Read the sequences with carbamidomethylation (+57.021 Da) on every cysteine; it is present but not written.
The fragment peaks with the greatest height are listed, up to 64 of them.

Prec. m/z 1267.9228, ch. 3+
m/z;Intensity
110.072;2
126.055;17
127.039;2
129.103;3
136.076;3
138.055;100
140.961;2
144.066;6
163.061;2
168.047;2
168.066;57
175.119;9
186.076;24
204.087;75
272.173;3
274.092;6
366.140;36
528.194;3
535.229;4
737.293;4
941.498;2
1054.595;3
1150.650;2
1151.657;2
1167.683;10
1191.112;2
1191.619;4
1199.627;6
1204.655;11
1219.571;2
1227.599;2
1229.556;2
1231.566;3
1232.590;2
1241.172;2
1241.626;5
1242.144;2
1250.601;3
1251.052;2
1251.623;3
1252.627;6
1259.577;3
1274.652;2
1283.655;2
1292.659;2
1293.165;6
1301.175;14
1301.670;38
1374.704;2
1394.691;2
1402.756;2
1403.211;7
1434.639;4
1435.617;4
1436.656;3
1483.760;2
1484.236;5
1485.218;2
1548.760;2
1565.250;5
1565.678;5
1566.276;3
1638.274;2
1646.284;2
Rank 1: KIESINQQLLPLGNISDNMDR, glycosylated (about 1404 Da of glycan, composition uncertain)
Est. probability: 90%
Alternative assignments: none found
Observed mass: 3800.747 Da
Fragment matches: 138.055 is ox HexNAc fragment, 204.087 is ox HexNAc, 168.066 is ox HexNAc-2H2O, 1301.670 is Y1(2+) iso1, 366.140 is ox HexHexNAc, 186.076 is ox HexNAc-H2O, 1301.175 is Y1(2+), 1167.683 is b10, 175.119 is y1, 144.066 is ox HexNAc fragment, 1199.627 is Y0(2+), 535.229 is y4, 737.293 is y6, 1054.595 is b9, 1231.566 is y11, 528.194 is ox Hex2HexNAc, 941.498 is b8, 1151.657 is b10-17 iso1, 1150.650 is b10-17

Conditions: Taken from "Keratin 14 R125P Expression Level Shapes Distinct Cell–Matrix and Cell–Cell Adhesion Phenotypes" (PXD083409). The sample analysed here came from Homo sapiens. Recorded for this sample: material: integrin adhesion complexes from keratinocytes; time: 72 h culture; extract: DTBP-crosslinked integrin adhesion complex isolation, in-gel trypsin digestion. Peptides were produced with trypsin as the protease. Acquired on Q Exactive HF.